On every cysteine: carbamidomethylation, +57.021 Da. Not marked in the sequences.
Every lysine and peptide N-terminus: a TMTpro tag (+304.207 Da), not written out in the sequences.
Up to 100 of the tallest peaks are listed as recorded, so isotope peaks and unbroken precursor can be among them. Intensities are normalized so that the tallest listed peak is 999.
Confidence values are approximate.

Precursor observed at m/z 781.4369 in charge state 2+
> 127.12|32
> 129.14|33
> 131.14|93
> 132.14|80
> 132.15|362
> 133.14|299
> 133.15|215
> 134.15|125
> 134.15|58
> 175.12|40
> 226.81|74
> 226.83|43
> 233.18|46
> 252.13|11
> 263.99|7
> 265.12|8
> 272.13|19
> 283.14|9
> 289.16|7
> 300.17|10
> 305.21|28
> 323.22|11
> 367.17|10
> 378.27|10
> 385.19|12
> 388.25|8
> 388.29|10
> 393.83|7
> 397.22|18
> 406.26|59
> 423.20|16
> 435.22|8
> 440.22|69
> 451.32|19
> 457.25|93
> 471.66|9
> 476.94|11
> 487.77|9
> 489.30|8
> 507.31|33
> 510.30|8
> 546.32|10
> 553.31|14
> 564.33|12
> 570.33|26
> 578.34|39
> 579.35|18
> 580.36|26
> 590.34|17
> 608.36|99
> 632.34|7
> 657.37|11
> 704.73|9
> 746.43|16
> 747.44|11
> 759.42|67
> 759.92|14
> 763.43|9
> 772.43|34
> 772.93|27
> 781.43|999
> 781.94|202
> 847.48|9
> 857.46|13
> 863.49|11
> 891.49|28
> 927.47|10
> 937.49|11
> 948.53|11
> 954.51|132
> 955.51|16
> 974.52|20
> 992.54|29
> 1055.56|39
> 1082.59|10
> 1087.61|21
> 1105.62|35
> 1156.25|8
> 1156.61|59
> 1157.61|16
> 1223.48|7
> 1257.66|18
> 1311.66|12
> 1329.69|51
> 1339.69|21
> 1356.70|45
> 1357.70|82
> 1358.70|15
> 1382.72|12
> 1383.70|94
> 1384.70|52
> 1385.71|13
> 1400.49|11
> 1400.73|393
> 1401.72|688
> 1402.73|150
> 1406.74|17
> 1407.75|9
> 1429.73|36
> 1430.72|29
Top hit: TTTPWTLPANR (firm)
Modified residues: only the fixed ones
Formula: C64[13C]7H113N17[15N]2O20
Monoisotopic mass: 1560.8585 Da
Share of listed intensity explained: 60%
Cleavages seen: 9 of 10
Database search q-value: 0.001
Termini: one end was not made by the enzyme
Order taken from the database: P8-A9
Peak labels: 175.12: y1, 289.16: y2, 457.25: y4, 570.33: y5, 857.46: y7, 954.51: y8, 1055.56: y9, 1156.61: y10, 406.26: b1, 507.31: b2, 608.36: b3, 891.49: b5, 992.54: b6, 1105.62: b7, 272.13: y2-NH3, 440.22: y4-NH3, 553.31: y5-NH3, 937.49: y8-NH3, 489.30: b2-H2O, 590.34: b3-H2O, 974.52: b6-H2O, 1087.61: b7-H2O, 378.27: a1, 580.36: a3, 863.49: a5, 772.43: precursor-H2O++, 781.43: precursor++, 283.14: internal-PAN, 367.17: internal-TPW-H2O, 385.19: internal-TPW, 305.21: intact tag, 127.12: tag reporter, 129.14: tag reporter, 131.14: tag reporter, 132.14: tag reporter, 132.15: tag reporter, 133.14: tag reporter, 133.15: tag reporter, 134.15: tag reporter, 134.15: tag reporter, 772.93: precursor-H2O++ isotope, 781.94: precursor++ isotope, 955.51: y8 isotope, 1157.61: y10 isotope

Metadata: Proteins were subjected to digestion with trypsin. The peptides were measured on Orbitrap Fusion Lumos.